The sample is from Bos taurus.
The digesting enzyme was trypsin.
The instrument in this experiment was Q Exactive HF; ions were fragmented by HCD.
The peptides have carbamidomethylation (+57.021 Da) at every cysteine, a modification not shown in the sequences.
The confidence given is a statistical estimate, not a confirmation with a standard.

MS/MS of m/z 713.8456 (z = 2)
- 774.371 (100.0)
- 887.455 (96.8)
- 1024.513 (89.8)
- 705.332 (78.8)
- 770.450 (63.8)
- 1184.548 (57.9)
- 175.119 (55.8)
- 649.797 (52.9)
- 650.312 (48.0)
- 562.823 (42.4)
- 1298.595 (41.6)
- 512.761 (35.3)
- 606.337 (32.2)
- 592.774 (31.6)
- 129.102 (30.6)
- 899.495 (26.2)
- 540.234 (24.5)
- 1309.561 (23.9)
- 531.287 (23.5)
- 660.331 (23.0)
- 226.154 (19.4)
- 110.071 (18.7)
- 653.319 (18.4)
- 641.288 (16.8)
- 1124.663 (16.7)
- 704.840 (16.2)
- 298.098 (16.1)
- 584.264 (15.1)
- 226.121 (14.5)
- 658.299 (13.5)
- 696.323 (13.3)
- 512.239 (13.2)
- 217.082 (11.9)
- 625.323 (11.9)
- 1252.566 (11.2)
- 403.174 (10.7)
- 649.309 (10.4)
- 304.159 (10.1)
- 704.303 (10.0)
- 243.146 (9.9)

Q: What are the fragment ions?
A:
110.071 H immonium
175.119 y(1)
226.121 b(2)-NH3
243.146 b(2)
298.098 int. CH
304.159 y(2)
403.174 b(3)
512.239 a(4)
512.761 y(8)^2
531.287 y(4)
540.234 b(4)
584.264 y(9)-NH3^2
592.774 y(9)^2
625.323 a(5)
641.288 y(10)-NH3^2
649.797 y(10)^2
653.319 b(5)
660.331 y(5)
704.840 p-H2O^2
705.332 p-NH3^2
774.371 y(6)
887.455 y(7)
1024.513 y(8)
1184.548 y(9)
1252.566 b(10)
1298.595 y(10)

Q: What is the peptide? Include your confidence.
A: {"KNCHLNENIER": 0.99}

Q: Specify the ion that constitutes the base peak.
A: Peak m/z 774.371 -> y(6): the last 6 residues (NENIER), charge 1+.